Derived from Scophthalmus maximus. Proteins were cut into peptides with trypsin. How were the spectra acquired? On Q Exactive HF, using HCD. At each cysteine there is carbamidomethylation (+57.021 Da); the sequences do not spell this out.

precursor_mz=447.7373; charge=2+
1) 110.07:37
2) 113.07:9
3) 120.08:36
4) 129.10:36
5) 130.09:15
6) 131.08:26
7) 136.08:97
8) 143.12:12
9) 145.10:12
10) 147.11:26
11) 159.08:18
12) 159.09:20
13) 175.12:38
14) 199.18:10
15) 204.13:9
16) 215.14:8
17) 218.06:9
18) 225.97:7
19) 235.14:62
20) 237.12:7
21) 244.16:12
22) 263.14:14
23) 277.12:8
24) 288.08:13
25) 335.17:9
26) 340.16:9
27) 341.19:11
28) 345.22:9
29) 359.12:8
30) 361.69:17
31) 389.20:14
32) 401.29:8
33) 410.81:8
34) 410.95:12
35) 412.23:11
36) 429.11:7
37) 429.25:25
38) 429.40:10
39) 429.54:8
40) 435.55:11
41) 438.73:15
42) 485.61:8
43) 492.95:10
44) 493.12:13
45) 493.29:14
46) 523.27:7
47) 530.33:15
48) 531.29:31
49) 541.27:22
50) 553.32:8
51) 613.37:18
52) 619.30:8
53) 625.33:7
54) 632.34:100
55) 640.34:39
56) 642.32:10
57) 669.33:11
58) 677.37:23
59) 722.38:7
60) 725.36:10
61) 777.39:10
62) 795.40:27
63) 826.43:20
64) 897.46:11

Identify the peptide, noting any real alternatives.
#1 VYTGEIGR	near certain, 99%

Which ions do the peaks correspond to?
632.34,y6
136.08,imm(Y)
235.14,a2
175.12,y1
531.29,y5
795.40,y7
438.73,p-H2O++
389.20,y7-H2O++
263.14,b2
777.39,y7-H2O
345.22,y3

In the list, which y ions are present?
y1, y3, y5, y6 and y7.

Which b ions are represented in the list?
b2.

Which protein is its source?
NADPH--cytochrome P450 reductase (POR, A0A2U9B5W8), residues 598 to 605; the same sequence is also encoded elsewhere (other genes: 1).